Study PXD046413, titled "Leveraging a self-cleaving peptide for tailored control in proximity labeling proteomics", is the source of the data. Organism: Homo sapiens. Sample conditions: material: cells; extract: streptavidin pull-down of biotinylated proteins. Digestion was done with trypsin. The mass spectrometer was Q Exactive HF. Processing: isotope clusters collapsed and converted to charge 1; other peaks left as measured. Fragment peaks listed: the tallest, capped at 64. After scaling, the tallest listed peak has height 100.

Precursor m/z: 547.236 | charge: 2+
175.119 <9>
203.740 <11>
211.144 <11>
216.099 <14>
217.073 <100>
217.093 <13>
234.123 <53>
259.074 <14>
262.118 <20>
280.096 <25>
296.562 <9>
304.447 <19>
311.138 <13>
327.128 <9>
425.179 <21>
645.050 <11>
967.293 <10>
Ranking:
- NFYFLEM[Oxidation]N - 55%
Peak identities: y2-CH4SO at 216.099, a2 at 234.123, b2 at 262.118, y2 at 280.096, b3 at 425.179